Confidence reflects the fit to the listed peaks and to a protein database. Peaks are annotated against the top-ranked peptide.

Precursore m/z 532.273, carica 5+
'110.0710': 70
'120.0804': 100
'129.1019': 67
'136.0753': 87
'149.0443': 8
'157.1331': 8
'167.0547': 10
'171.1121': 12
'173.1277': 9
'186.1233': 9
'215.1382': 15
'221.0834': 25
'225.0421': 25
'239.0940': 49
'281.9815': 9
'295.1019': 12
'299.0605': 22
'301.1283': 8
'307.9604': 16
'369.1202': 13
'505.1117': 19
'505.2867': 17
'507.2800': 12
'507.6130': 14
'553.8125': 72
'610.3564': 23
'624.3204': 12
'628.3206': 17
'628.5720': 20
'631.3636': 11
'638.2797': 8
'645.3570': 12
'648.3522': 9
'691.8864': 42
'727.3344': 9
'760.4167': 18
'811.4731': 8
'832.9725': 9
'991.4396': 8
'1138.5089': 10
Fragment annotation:
110.0710,immonium H
120.0804,immonium F
136.0753,immonium Y
301.1283,internal-YH
505.2867,y8++
507.2800,y12+++
507.6130,y12+++ 13C
553.8125,y9++
610.3564,y10++
645.3570,y5-NH3
691.8864,y11++
760.4167,y12++
1138.5089,b9
Best hit: FTREPQDTYHYLPFSLPHRRP (90%)
Calculated mass: 2656.3299 Da
Cleavages seen: 5 of 20
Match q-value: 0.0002
Precursor neutral mass: 2656.329 Da

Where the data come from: The sample derives from Homo sapiens. Sample details: material: tumor tissue; clinical group: clear cell renal cell carcinoma; extract: HLA class II peptides (Tü39 and L243 immunoprecipitation). Take into account that no protease digestion was applied to these peptides. MS instrument: LTQ Orbitrap | fragmentation: HCD.